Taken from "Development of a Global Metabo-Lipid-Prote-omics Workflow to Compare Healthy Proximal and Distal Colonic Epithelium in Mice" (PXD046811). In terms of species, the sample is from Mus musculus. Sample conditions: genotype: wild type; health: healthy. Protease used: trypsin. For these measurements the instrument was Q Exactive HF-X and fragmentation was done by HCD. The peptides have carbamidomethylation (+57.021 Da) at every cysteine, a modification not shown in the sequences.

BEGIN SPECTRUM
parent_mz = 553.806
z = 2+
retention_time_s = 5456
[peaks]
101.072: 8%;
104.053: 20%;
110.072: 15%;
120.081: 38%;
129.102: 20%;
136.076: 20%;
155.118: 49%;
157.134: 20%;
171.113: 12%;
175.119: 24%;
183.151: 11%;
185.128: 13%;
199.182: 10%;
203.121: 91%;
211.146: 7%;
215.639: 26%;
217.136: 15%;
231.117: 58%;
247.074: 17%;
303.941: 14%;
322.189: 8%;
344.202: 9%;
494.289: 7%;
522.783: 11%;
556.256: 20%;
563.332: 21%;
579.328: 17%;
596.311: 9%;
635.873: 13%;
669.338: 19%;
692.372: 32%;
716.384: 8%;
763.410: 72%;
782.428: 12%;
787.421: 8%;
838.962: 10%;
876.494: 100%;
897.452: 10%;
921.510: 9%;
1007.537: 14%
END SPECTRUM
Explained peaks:
| m/z | ion |
|---|---|
| 175.119 | y1 +R |
| 322.189 | y2 +F |
| 563.332 | y4 +QL |
| 692.372 | y5 +E |
| 763.410 | y6 +A |
| 876.494 | y7 +L |
| 1007.537 | y8 +M |
| 231.117 | b2 +VM |
| 344.202 | b3 +L |
| 203.121 | a2 |
| 157.134 | internal-LA-CO |
| 185.128 | internal-LA |
| 101.072 | imm. Q |
| 104.053 | imm. M |
| 120.081 | imm. F |
Peptide matches:
1. VMLAEQLFR [99%]
Mods: none
Formula: C50H83N13O13S
Monoisotopic mass: 1105.5954 Da
Explained intensity: 59%
Cleavages seen: 7 of 8
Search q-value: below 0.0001
Source protein: Interferon-induced helicase C domain-containing protein 1 (Ifih1, Q8R5F7)
Precursor neutral mass: 1105.597 Da
Stretches of unproven order: Q6-L7